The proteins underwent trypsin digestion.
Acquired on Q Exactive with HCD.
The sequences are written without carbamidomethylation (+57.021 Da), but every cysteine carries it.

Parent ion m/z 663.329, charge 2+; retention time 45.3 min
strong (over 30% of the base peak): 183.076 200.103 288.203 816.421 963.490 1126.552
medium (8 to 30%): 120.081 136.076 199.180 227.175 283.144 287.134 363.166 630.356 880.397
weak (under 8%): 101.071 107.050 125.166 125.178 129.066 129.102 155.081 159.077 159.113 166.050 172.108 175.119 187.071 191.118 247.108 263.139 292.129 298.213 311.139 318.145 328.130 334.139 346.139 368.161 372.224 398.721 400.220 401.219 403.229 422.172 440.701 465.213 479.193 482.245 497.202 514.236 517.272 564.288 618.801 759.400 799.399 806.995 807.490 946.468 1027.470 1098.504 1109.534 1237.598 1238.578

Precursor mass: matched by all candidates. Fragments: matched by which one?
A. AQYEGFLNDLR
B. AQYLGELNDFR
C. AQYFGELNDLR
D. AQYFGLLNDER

Choice C, AQYFGELNDLR. The matched b and y ions number 10 for A, 6 for B, 12 for C and 8 for D.

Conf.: near certain
Explained peaks: y1 (175.119); y2 (288.203); y3 (403.229); y4 (517.272); y5 (630.356); y6 (759.400); y7 (816.421); y8 (963.490); y8^2 (482.245); y9 (1126.552); b2 (200.103); b3 (363.166); y7-17 (799.399); y8-17 (946.468); y9-17 (1109.534); y10-18^2 (618.801); b2-17 (183.076); b3-17 (346.139); a2 (172.108); internal-GE-28 (159.077); internal-GE (187.071); internal-YF-28 (283.144); internal-QY (292.129); internal-YF (311.139); internal-FGE (334.139); internal-YFG (368.161); internal-YFGE (497.202); imm Q (101.071); imm F (120.081); imm Y (136.076)